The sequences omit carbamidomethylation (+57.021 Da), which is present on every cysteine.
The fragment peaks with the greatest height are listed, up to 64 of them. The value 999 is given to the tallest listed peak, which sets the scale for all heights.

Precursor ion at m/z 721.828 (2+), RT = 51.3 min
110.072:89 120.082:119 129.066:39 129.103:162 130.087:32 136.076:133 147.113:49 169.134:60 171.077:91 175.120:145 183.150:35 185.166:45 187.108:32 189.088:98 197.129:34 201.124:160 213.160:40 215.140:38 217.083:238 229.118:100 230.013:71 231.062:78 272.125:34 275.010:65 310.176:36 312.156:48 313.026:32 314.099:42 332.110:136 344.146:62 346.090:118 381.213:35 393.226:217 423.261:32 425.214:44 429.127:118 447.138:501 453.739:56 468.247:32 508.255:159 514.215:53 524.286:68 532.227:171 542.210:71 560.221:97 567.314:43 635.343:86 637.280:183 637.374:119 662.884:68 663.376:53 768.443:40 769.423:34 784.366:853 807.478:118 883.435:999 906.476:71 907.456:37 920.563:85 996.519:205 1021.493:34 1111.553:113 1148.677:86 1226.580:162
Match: TDDDIVFEDFAR - near certain
Elemental formula: C63H91N15O24
Theoretical neutral mass: 1441.6361 Da
Explained intensity: 67%
Source protein: Beta-arrestin-2 (ARRB2, P32121)
Taxon: Homo sapiens
Precursor neutral mass: 1441.641 Da
Fragment matches:
120.082 → imm F
175.120 → y1+
185.166 → IV-CO internal
189.088 → a2+
201.124 → DI-CO internal
213.160 → IV internal
217.083 → b2+
229.118 → DI internal
231.062 → DD internal
314.099 → b3-H2O+
332.110 → b3+
344.146 → DDI internal
346.090 → DDD internal
393.226 → y3+
429.127 → b4-H2O+
447.138 → b4+
508.255 → y4+
532.227 → a5+
542.210 → b5-H2O+
560.221 → b5+
784.366 → y6+
883.435 → y7+
996.519 → y8+
1111.553 → y9+
1226.580 → y10+

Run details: The sample was sourced from Homo sapiens. Ions fragmented via HCD.